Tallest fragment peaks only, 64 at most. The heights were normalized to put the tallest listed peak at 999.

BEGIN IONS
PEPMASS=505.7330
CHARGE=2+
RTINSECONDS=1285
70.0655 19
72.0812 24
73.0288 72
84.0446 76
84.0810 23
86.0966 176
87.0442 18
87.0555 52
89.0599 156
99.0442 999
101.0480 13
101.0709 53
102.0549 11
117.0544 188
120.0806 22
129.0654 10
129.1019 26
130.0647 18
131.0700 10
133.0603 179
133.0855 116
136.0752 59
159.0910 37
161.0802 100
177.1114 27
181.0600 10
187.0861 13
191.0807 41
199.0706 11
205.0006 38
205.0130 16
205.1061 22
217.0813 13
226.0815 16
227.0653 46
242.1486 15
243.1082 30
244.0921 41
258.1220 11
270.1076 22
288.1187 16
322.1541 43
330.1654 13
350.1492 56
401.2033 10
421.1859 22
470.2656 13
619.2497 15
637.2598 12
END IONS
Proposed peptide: YWASELQN
Match confidence: likely
Alternatives: nothing close
Peak annotations:
133.0603 → y1
86.0966 → immonium L/I
84.0446 → immonium E-H2O
136.0752 → immonium Y
350.1492 → b2
101.0709 → immonium Q
87.0555 → immonium N
322.1541 → a2
244.0921 → y2-NH3
159.0910 → immonium W
243.1082 → y2-H2O
270.1076 → int. ASE-H2O
421.1859 → b3
288.1187 → int. ASE
619.2497 → b5-H2O
330.1654 → int. SEL
637.2598 → b5
102.0549 → immonium E
401.2033 → int. ASEL

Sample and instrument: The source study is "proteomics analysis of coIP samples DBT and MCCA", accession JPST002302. The material is from Mus musculus. Sample conditions: genotype: wild type; treatment: IgG control pull-down. The peptides result from digestion with trypsin. The instrument was Q Exactive, and the fragmentation method was HCD.